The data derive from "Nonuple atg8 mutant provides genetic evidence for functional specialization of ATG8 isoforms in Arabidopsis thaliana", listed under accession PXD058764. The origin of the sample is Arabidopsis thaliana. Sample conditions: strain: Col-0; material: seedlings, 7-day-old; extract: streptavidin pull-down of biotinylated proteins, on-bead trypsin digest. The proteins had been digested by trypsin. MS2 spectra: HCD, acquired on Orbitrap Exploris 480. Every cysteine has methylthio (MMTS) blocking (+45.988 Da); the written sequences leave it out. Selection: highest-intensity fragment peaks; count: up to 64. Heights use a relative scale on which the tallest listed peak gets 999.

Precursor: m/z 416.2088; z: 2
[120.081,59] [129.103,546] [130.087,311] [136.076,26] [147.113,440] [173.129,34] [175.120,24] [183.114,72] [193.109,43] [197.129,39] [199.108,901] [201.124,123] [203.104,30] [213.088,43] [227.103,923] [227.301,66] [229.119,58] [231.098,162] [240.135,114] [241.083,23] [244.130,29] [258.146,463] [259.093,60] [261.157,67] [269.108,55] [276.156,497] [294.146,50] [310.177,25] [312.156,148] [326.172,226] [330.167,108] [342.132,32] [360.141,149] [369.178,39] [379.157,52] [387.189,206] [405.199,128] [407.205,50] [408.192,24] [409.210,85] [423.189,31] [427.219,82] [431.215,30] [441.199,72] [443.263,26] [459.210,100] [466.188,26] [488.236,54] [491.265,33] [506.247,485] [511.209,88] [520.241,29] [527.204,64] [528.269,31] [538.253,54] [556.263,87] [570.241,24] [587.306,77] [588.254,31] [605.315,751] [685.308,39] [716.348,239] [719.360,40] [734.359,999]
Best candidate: PEVTEEK
Match probability: 99%
Modified residues: none; Formula: C35H58N8O15; Calculated monoisotopic mass: 830.4022 Da; Precursor neutral mass: 830.403 Da
Marked peaks: 129.103 = y1-H2O, 130.087 = y1-NH3, 147.113 = y1, 173.129 = internal-VT-CO, 183.114 = internal-VT-H2O, 199.108 = a2, 201.124 = internal-VT, 203.104 = internal-TE-CO, 213.088 = internal-TE-H2O, 227.103 = b2, 229.119 = internal-EV, 231.098 = internal-TE, 241.083 = internal-EE-H2O, 258.146 = y2-H2O, 259.093 = internal-EE, 276.156 = y2, 312.156 = internal-EVT-H2O, 326.172 = b3, 330.167 = internal-EVT, 342.132 = internal-TEE-H2O, 360.141 = internal-TEE, 387.189 = y3-H2O, 405.199 = y3, 407.205 = precursor-H2O++, 409.210 = b4-H2O, 427.219 = b4, 459.210 = internal-EVTE, 488.236 = y4-H2O, 506.247 = y4, 528.269 = a5, 538.253 = b5-H2O, 556.263 = b5, 587.306 = y5-H2O, 605.315 = y5, 685.308 = b6, 716.348 = y6-H2O, 734.359 = y6